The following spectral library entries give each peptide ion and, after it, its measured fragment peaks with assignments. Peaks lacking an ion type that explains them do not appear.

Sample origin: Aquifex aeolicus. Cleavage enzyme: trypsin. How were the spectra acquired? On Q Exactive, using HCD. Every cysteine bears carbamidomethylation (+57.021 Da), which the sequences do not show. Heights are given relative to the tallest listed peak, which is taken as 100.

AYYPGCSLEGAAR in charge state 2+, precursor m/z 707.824
BEGIN PEAKS
155.08 <4> [int(PG)]
175.12 <4> [y1]
207.11 <28> [a2]
233.13 <2> [int(YP-CO)]
235.11 <28> [b2]
246.15 <1> [y2]
261.12 <2> [int(YP)]
315.11 <7> [int(PGC)]
374.21 <10> [y4]
398.17 <2> [b3]
402.14 <2> [int(PGCS)]
432.21 <3> [y8(2+)]
500.24 <2> [y10-H2O(2+)]
503.26 <8> [y5]
509.24 <73> [y10(2+)]
515.23 <1> [int(PGCSL)]
590.77 <25> [y11(2+)]
616.34 <7> [y6]
644.27 <2> [int(PGCSLE)]
703.37 <13> [y7]
863.40 <11> [y8]
920.42 <28> [y9]
1000.45 <3> [y10-NH3]
1017.48 <100> [y10]
1180.54 <8> [y11]
END PEAKS
Reliability: 0.99

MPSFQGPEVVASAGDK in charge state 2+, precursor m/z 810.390
BEGIN PEAKS
185.09 <12> [int(PS)]
201.11 <11> [a2]
229.10 <15> [b2]
316.13 <16> [b3]
319.16 <11> [y3]
332.16 <9> [int(PSF)]
390.20 <11> [y4]
435.21 <10> [a4]
445.19 <9> [b4-H2O]
460.22 <18> [int(PSFQ)]
463.20 <12> [b4]
477.23 <16> [y5]
548.27 <25> [y6]
591.26 <20> [b5]
647.33 <22> [y7]
744.87 <39> [y15(2+)]
801.88 <8> [precursor-NH3(2+)]
972.50 <44> [y10]
1029.52 <100> [y11]
1139.56 <8> [y12-H2O]
1140.56 <25> [y12-NH3]
1157.57 <24> [y12]
1304.64 <15> [y13]
1391.68 <27> [y14]
END PEAKS
Reliability: 0.99